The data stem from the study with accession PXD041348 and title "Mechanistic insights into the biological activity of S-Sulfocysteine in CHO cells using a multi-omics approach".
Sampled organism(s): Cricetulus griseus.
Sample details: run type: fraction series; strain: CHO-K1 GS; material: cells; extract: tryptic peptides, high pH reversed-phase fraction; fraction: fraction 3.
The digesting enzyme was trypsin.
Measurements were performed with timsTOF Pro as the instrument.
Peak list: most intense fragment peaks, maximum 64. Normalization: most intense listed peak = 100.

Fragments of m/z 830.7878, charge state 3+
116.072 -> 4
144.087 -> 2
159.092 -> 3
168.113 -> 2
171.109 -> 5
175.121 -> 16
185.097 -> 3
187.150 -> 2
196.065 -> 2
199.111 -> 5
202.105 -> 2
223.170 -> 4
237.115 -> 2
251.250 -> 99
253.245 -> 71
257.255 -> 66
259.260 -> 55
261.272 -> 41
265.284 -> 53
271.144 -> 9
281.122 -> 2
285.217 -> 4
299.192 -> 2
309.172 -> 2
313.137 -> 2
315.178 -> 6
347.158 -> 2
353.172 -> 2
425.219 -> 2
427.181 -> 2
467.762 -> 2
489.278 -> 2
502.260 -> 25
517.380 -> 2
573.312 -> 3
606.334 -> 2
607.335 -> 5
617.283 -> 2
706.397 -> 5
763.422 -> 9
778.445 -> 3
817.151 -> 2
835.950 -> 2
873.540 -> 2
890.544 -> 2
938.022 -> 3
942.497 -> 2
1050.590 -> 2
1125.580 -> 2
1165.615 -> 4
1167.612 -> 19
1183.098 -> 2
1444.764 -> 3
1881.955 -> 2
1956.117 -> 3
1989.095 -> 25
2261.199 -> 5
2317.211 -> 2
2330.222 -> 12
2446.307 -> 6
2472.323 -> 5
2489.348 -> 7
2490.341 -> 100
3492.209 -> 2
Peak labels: [(2490.341, "precursor+"), (502.260, "y4+"), (1989.095, "b14+"), (175.121, "y1+"), (763.422, "b6+"), (706.397, "b5+"), (607.335, "b4+"), (942.497, "y14++"), (617.283, "y5+")]
ID: [+304.2071]-GSSAVGLTAYVMK[+304.2071]DPETR (0.90)
PTMs: a TMTpro tag on the N-terminus and a TMTpro tag on K13
Elemental formula: C96[13C]14H182N24[15N]4O34S
Theoretical neutral mass: 2489.3445 Da
Share of listed intensity explained: 25%
Order not fixed by the main ion series: G1-A4, L7-K13, P15-T17